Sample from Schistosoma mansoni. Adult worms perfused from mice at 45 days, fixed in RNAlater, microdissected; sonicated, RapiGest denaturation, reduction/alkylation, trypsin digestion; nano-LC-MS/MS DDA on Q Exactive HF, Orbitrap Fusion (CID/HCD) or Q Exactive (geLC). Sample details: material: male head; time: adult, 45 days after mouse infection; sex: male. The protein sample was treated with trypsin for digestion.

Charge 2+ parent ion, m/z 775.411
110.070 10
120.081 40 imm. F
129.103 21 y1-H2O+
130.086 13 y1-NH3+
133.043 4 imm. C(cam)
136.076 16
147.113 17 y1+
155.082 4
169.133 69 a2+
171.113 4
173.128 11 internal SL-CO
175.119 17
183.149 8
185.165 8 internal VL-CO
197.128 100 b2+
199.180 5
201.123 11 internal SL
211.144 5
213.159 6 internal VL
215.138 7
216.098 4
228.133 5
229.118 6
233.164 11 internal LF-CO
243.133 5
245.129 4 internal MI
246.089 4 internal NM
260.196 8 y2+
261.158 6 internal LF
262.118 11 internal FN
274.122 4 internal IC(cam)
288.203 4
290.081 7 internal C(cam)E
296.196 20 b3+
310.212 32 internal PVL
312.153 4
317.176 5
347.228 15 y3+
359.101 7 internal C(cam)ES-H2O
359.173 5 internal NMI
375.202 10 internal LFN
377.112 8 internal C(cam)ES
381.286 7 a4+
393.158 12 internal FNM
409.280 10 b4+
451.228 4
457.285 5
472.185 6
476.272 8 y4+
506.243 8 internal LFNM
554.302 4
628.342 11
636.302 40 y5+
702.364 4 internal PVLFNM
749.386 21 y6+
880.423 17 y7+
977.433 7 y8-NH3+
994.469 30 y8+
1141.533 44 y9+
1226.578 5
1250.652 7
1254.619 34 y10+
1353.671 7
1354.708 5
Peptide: VPVLFNMIC(cam)ESLK
Conf.: almost certain, 99%
Elemental formula: C70H116N16O19S2 | Theoretical neutral mass: 1548.8044 Da | Matched intensity: 81% | Bond coverage: 11 of 12 | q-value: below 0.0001 | Order taken from the database: V1-P2